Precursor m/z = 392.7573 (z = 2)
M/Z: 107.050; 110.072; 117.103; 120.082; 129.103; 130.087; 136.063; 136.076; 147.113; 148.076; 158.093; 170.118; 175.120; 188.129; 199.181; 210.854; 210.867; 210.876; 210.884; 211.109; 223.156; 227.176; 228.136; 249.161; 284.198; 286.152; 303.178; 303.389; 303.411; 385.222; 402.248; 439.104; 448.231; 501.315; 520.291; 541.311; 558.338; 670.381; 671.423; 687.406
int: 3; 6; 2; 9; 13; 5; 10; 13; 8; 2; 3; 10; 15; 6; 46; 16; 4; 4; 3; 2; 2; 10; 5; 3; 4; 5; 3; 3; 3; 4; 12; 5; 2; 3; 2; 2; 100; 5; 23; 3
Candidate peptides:
#1 LLGVVQR, near certain, 99%
Chemical formula: C35H65N11O9
Error: +4.3 ppm
Share of listed intensity explained: 62%
Peak identities: 558.34 y5, 199.18 a2, 671.42 y6, 175.12 y1, 402.25 y3, 227.18 b2, 228.14 internal VQ, 286.15 y2-NH3, 385.22 y3-NH3, 284.20 b3, 501.32 y4, 303.18 y2, 158.09 y1-NH3, 541.31 y5-NH3

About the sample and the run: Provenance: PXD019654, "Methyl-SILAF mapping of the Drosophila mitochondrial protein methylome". Source species: Drosophila melanogaster. Enzyme: trypsin. The technique used to fragment the peptides was HCD.